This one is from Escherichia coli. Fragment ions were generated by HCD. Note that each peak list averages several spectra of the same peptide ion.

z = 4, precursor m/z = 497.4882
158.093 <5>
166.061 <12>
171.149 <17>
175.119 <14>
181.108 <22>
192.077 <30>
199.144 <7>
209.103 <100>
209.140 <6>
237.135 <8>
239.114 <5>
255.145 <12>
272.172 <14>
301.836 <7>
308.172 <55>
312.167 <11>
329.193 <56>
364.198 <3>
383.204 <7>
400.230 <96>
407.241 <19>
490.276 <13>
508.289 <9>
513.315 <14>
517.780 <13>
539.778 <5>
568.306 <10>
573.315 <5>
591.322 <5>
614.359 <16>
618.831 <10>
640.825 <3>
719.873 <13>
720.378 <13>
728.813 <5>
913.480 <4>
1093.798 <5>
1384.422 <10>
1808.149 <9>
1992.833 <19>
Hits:
1. HAHVVT[Phospho]TTTH[Phospho]KTLAGPR | long shot, 30%
2. HAHVVTT[Phospho]TTH[Phospho]KTLAGPR | long shot, 25%
3. HAHVVTTT[Phospho]TH[Phospho]KTLAGPR | long shot, 15%
4. HAHVVTTTT[Phospho]H[Phospho]KTLAGPR | long shot, 15%
Same sequence; the site is what is uncertain.
From protein: Serine hydroxymethyltransferase (glyA, P0A825)
Species: Escherichia coli
Labelled peaks under the best match: {"158.093": "y1-NH3", "171.149": "internal VV-CO", "175.119": "y1", "181.108": "a2", "199.144": "internal VV", "209.103": "b2", "209.140": "internal HV-CO", "237.135": "internal HV", "255.145": "y2-NH3", "272.172": "y2", "308.172": "internal AHV", "312.167": "y3-NH3", "329.193": "y3", "383.204": "y4-NH3", "400.230": "y4", "407.241": "internal AHVV", "513.315": "y5", "614.359": "y6", "728.813": "b12-H2O^2"}